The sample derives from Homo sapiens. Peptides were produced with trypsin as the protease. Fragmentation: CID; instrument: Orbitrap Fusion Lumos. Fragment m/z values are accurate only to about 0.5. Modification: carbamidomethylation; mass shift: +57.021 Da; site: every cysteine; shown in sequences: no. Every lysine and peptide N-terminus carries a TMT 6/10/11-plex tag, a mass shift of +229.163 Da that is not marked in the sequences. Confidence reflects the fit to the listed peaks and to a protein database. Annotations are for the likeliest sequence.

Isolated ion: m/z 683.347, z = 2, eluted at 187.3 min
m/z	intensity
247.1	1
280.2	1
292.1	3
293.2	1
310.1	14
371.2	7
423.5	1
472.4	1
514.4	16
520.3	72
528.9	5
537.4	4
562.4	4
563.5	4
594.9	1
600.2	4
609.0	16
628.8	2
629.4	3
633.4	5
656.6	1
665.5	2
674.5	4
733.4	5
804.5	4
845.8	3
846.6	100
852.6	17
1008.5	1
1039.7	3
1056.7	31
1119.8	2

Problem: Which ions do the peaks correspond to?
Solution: 310.1 y2 +CM, 520.3 y4 +PI, 633.4 y5 +L, 804.5 y7 +GN, 562.4 b3 +QGF, 733.4 b5 +GN, 846.6 b6 +L, 1056.7 b8 +PI, 292.1 y2-H2O, 1039.7 b8-NH3, 674.5 parent-H2O++

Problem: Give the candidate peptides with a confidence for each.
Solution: QGFGNLPICM (confidence 99%)

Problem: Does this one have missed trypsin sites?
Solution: No missed sites.